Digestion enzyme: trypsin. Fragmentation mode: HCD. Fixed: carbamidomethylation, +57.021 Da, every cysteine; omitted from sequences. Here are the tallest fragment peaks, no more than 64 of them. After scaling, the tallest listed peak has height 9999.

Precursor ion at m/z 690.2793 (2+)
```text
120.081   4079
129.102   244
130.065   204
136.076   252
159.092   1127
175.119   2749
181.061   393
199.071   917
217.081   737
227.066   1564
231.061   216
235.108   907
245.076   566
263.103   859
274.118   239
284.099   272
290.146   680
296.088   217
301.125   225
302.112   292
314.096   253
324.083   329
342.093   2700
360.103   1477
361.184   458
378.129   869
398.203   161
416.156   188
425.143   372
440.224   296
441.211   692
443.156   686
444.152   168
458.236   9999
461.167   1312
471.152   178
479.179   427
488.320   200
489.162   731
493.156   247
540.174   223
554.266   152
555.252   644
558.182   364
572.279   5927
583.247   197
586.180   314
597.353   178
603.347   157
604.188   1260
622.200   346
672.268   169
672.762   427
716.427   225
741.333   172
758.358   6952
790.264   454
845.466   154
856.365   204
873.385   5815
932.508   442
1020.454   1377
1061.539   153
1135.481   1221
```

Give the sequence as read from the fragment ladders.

With a charge of 2+, the precursor at m/z 690.2793 amounts to 1378.544 Da as a neutral molecule.

y ions, from the C-terminus, starting at water plus a proton (19.018):
y1 175.119: +156.101 = R
y2 290.146: +115.027 = D
y3 361.184: +71.038 = A
y4 458.236: +97.052 = P
y5 572.279: +114.043 = N
y6 758.358: +186.079 = W
y7 873.385: +115.027 = D
y8 1020.454: +147.069 = F
y9 1135.481: +115.027 = D
MH+ exceeds the last y ion by 244.07, corresponding to possibly D + E, or M(+15.99) + P

Take a proton (1.007) as the start and read the b series from the N-terminus:
b2 245.076: +244.069 = possibly D + E, or M(+15.99) + P
b3 360.103: +115.027 = D
b5 622.200: +262.097 = possibly D + F, or M + M

Together the steps give {244.069}DFDWNPADR, with each open stretch written as its mass.

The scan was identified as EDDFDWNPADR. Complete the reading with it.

ED accounts for the 244.069 gap (calc. 244.070).
Whole peptide: calculated 1378.543 Da, measured 1378.544.

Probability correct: 0.99
Assigned peaks:
458.24,y4
758.36,y6
572.28,y5
873.39,y7
120.08,Imm-F
175.12,y1
342.09,b3-H2O
227.07,b2-H2O
360.10,b3
1020.45,y8
604.19,b5-H2O
1135.48,y9
159.09,Imm-W
235.11,DF-CO internal
378.13,DDF internal
263.10,DF internal
217.08,a2
489.16,b4-H2O
441.21,y4-NH3
290.15,y2
555.25,y5-NH3
245.08,b2
361.18,y3
790.26,b6-H2O
622.20,b5
440.22,y4-H2O
302.11,DW internal
493.16,DDFD internal
274.12,DW-CO internal
231.06,DD internal
856.37,y7-NH3
416.16,DWN internal
741.33,y6-NH3
554.27,y5-H2O